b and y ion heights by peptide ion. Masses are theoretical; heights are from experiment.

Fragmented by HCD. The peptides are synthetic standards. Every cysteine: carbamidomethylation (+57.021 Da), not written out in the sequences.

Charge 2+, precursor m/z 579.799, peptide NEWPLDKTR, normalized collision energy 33
[
175.119:5 [y(1)]
244.093:37 [b(2)]
276.167:2 [y(2)]
365.216:12 [y(6)^2]
404.262:10 [y(3)]
430.172:20 [b(3)]
458.256:22 [y(7)^2]
519.289:5 [y(4)]
522.777:2 [y(8)^2]
527.225:1 [b(4)]
632.373:8 [y(5)]
729.425:100 [y(6)]
915.505:21 [y(7)]
]

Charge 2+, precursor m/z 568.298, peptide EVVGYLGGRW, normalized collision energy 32
[
205.097:7 [y(1)]
229.118:38 [b(2)]
328.187:3 [b(3)]
376.198:2 [y(6)^2]
385.208:4 [b(4)]
418.220:5 [y(3)]
454.243:1 [y(8)^2]
475.241:63 [y(4)]
548.271:1 [b(5)]
588.325:59 [y(5)]
751.389:24 [y(6)]
808.410:100 [y(7)]
907.478:66 [y(8)]
931.500:3 [b(9)]
1006.547:1 [y(9)]
]

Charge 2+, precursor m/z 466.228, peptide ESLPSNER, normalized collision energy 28
[
175.119:2 [y(1)]
217.082:9 [b(2)]
301.648:77 [y(5)^2]
304.162:1 [y(2)]
330.166:2 [b(3)]
358.190:9 [y(6)^2]
418.204:3 [y(3)]
505.237:13 [y(4)]
602.289:100 [y(5)]
715.373:5 [y(6)]
802.405:1 [y(7)]
]

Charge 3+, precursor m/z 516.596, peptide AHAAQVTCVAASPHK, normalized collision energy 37
[
147.113:8 [y(1)]
209.103:53 [b(2)]
240.122:10 [b(5)^2]
270.150:2 [y(5)^2]
280.140:34 [b(3)]
284.172:38 [y(2)]
289.656:8 [b(6)^2]
305.669:4 [y(6)^2]
340.180:14 [b(7)^2]
351.178:27 [b(4)]
381.224:86 [y(3)]
468.257:25 [y(4)]
479.236:90 [b(5)]
535.277:2 [y(10)^2]
539.294:35 [y(5)]
578.305:54 [b(6)]
610.331:100 [y(6)]
679.352:12 [b(7)]
709.399:39 [y(7)]
839.383:13 [b(8)]
869.430:29 [y(8)]
938.451:2 [b(9)]
970.477:13 [y(9)]
1069.546:3 [y(10)]
]

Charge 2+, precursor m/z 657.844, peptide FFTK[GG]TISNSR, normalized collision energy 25
[
175.119:5 [y(1)]
262.151:8 [y(2)]
295.144:23 [b(2)]
376.194:10 [y(3)]
396.192:9 [b(3)]
460.251:13 [y(7)^2]
463.226:41 [y(4)]
510.775:100 [y(8)^2]
576.310:29 [y(5)]
584.309:26 [y(9)^2]
638.330:14 [b(4)]
677.358:71 [y(6)]
739.377:9 [b(5)]
852.461:9 [b(6)]
919.496:32 [y(7)]
939.493:5 [b(7)]
1020.543:58 [y(8)]
1053.536:3 [b(8)]
1167.612:3 [y(9)]
]

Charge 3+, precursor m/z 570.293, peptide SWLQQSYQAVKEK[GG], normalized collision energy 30
[
261.156:12 [y(1)]
274.119:100 [b(2)]
344.703:2 [y(5)^2]
387.203:15 [b(3)]
390.198:10 [y(2)]
408.732:2 [y(6)^2]
490.264:2 [y(7)^2]
515.261:8 [b(4)]
518.293:42 [y(3)]
533.780:2 [y(8)^2]
597.809:4 [y(9)^2]
617.362:32 [y(4)]
643.320:7 [b(5)]
688.399:55 [y(5)]
718.381:8 [y(11)^2]
730.352:12 [b(6)]
816.457:18 [y(6)]
893.415:2 [b(7)]
979.521:9 [y(7)]
1066.553:11 [y(8)]
1194.611:7 [y(9)]
]

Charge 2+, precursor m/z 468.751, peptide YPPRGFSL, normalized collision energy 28
[
132.102:27 [y(1)]
219.134:23 [y(2)]
261.123:11 [b(2)]
338.692:3 [y(6)^2]
387.219:68 [y(7)^2]
579.325:2 [y(5)]
676.378:100 [y(6)]
718.367:6 [b(6)]
773.430:19 [y(7)]
805.399:7 [b(7)]
]